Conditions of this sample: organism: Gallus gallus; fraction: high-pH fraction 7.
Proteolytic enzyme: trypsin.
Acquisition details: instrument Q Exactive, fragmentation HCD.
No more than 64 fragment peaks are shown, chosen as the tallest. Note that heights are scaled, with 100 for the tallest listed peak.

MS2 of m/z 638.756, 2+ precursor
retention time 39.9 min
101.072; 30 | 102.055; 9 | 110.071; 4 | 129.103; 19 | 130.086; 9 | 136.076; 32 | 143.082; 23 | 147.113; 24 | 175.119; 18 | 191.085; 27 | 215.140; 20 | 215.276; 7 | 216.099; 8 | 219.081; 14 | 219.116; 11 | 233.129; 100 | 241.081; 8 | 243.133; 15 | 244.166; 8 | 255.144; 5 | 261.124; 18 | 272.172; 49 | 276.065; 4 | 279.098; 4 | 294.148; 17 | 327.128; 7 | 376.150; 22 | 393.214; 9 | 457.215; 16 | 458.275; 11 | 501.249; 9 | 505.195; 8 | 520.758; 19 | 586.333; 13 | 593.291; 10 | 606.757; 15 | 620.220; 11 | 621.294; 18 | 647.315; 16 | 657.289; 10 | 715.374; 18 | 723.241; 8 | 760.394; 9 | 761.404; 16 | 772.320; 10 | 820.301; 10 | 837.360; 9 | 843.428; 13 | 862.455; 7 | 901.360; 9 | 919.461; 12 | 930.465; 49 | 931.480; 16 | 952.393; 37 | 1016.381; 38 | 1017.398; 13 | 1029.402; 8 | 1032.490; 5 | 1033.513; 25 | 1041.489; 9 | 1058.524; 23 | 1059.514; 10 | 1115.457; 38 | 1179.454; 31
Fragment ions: 102.055 E immonium | 129.103 y1-H2O | 130.086 y1-NH3 | 136.076 Y immonium | 147.113 y1 | 233.129 a2 | 261.124 b2 | 294.148 y2 | 376.150 b3 | 393.214 y3-CH4SO | 457.215 y3 | 505.195 b4 | 593.291 y5-CH4SO | 606.757 p-CH4SO++ | 620.220 b5 | 657.289 y5 | 772.320 y6 | 820.301 b7 | 837.360 y7-CH4SO | 901.360 y7 | 952.393 y8-CH4SO | 1016.381 y8 | 1115.457 y9-CH4SO | 1179.454 y9
Peptide candidates:
#1 PYDEDAEYM[Oxidation]K, probability 99%
Calculated monoisotopic mass: 1275.4965 Da
Explained intensity: 46%
Precursor neutral mass: 1275.497 Da